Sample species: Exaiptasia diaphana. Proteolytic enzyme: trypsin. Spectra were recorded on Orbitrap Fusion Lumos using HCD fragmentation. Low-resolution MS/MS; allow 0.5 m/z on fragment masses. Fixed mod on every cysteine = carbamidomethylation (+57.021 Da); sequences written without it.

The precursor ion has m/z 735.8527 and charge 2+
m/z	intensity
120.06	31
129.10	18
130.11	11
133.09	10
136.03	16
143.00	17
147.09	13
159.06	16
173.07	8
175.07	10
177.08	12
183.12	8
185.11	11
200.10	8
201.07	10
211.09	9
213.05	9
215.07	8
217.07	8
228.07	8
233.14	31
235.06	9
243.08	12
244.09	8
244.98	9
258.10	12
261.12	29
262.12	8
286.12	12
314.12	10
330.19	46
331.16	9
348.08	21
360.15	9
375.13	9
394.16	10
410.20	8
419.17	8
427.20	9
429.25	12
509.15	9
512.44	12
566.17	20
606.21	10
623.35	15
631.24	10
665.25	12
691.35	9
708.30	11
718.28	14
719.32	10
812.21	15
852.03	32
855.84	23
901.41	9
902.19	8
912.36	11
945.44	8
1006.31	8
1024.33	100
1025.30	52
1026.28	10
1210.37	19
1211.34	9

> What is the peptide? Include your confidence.
- IFSVPDFVGDSCK 0.99

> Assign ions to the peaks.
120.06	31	F immonium
129.10	18	y1-18
130.11	11	unassigned
133.09	10	unassigned
136.03	16	unassigned
143.00	17	unassigned
147.09	13	y1
159.06	16	unassigned
173.07	8	unassigned
175.07	10	unassigned
177.08	12	unassigned
183.12	8	unassigned
185.11	11	unassigned
200.10	8	unassigned
201.07	10	unassigned
211.09	9	unassigned
213.05	9	unassigned
215.07	8	unassigned
217.07	8	unassigned
228.07	8	unassigned
233.14	31	a2
235.06	9	unassigned
243.08	12	b2-18
244.09	8	unassigned
244.98	9	unassigned
258.10	12	unassigned
261.12	29	b2
262.12	8	unassigned
286.12	12	unassigned
314.12	10	unassigned
330.19	46	b3-18
331.16	9	unassigned
348.08	21	b3
360.15	9	unassigned
375.13	9	unassigned
394.16	10	y3
410.20	8	unassigned
419.17	8	a4
427.20	9	unassigned
429.25	12	b4-18
509.15	9	y4
512.44	12	unassigned
566.17	20	y5
606.21	10	unassigned
623.35	15	unassigned
631.24	10	a6
665.25	12	y6
691.35	9	unassigned
708.30	11	unassigned
718.28	14	unassigned
719.32	10	unassigned
812.21	15	y7
852.03	32	unassigned
855.84	23	unassigned
901.41	9	unassigned
902.19	8	unassigned
912.36	11	unassigned
945.44	8	unassigned
1006.31	8	unassigned
1024.33	100	y9
1025.30	52	y9 M+1
1026.28	10	unassigned
1210.37	19	y11
1211.34	9	y11 M+1

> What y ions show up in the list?
y1, y3, y4, y5, y6, y7, y9 and y11.